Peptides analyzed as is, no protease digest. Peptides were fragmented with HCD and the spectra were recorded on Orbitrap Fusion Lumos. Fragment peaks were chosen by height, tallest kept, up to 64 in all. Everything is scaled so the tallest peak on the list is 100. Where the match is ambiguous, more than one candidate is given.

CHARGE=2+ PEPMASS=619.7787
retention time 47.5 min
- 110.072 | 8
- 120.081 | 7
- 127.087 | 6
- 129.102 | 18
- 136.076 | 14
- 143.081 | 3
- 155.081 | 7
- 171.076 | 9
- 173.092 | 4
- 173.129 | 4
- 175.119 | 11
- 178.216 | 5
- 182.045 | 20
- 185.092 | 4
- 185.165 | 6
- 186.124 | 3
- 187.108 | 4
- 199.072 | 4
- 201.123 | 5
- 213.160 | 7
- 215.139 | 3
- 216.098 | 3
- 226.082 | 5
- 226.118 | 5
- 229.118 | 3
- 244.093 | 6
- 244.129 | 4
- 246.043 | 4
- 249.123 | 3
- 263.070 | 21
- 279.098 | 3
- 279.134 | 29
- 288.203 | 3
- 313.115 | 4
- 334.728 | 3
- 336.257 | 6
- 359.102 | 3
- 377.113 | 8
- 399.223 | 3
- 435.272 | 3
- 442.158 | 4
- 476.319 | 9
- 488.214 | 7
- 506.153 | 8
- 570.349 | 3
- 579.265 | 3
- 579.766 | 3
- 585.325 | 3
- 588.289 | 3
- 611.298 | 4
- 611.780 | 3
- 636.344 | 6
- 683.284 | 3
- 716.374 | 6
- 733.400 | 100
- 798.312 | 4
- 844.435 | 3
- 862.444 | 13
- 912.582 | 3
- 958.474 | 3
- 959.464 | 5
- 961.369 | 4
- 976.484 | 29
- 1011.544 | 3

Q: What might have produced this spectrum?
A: DM[Oxidation]NEPSNFIR
P(correct): 99%
Other contenders: none close

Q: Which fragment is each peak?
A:
733.40,y6
976.48,y8
263.07,b2
862.44,y7
175.12,y1
506.15,b4
377.11,b3
120.08,imm F
244.09,NE internal
716.37,y6-NH3
636.34,y5
959.46,y8-NH3
226.08,NE-H2O internal
185.09,PS internal
199.07,b2-CH4SO
442.16,b4-CH4SO
313.12,b3-CH4SO
958.47,y8-H2O
288.20,y2
844.44,y7-H2O
435.27,y3
359.10,b3-H2O
216.10,NE-CO internal

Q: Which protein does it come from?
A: Lysosomal alpha-glucosidase (GAA, P10253), residues 518 to 527.

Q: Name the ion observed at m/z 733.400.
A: mz=733.400; ion=y6; description=the last 6 residues (PSNFIR), charge 1+

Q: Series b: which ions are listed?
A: b2, b3 and b4.

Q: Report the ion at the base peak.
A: At m/z 733.400: y6, corresponding to the last 6 residues (PSNFIR), charge 1+.